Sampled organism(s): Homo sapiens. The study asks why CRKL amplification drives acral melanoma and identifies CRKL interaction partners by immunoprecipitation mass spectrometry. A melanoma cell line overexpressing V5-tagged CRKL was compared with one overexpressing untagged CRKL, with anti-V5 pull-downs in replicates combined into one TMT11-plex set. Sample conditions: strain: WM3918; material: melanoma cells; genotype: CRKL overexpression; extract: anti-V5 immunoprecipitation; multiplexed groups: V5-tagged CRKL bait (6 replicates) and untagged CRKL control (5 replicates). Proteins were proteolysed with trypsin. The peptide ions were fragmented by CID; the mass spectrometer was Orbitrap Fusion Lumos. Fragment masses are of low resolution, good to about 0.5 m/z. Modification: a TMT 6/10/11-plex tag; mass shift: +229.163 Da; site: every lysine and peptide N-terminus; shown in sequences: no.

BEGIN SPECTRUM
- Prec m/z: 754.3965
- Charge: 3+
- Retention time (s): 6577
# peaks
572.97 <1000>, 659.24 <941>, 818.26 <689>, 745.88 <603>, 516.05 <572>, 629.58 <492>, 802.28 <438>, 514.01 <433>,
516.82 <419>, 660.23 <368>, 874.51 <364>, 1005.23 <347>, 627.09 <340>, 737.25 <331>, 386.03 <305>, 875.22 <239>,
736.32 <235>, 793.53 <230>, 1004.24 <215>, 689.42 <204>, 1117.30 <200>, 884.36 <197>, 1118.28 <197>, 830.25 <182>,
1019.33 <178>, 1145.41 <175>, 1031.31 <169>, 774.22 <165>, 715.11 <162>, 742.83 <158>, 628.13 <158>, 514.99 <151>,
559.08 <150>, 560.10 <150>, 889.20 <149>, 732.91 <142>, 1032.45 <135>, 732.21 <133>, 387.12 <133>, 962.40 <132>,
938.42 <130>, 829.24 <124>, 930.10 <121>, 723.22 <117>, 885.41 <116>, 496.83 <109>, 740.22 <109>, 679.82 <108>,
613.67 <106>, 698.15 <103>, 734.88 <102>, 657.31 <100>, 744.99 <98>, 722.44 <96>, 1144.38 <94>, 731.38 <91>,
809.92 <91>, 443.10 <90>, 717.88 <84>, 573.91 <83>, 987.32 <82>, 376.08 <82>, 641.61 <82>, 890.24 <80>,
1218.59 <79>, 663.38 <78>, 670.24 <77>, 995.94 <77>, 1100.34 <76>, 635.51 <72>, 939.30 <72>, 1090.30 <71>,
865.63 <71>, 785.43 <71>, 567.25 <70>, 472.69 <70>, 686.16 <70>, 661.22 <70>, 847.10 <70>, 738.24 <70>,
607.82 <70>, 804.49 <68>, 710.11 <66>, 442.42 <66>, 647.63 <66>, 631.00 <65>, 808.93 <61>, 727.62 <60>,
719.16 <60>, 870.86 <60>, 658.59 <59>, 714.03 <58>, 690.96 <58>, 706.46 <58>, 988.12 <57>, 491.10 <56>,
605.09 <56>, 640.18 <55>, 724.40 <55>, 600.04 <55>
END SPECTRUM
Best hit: TTQVPQFILDDFIQND[Dehydrated]R
Confidence: probable, 85%
Molecular formula: C99[13C]4H158N25[15N]O31; Theoretical neutral mass: 2260.1691 Da; Precursor error: -0.6 ppm; Matched intensity: 46%; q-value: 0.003; Protein match: ATP-dependent RNA helicase A (DHX9, Q08211); Residues: 418-434; Observed mass: 2260.168 Da; Residues the ladder does not order: T1-V4, P5-Q6, N15-R17
Annotated peaks:
- 386.03: y3 +ND[Dehydrated]R
- 514.01: y4 +Q
- 627.09: y5 +I
- 774.22: y6 +F
- 889.20: y7 +D
- 1004.24: y8 +D
- 1117.30: y9 +L
- 559.08: y9++
- 689.42: y11++ +FI
- 802.28: y13++ +PQ
- 659.24: b4
- 884.36: b6 +PQ
- 1031.31: b7 +F
- 1144.38: b8 +I
- 572.97: b8++
- 629.58: b9++ +L
- 818.26: b12++ +DDF
- 874.51: b13++ +I
- 938.42: b14++ +Q
- 1100.34: y9-NH3
- 514.99: y4 13C
- 628.13: y5 13C
- 660.23: b4 13C
- 885.41: b6 13C
- 890.24: y7 13C
- 1032.45: b7 13C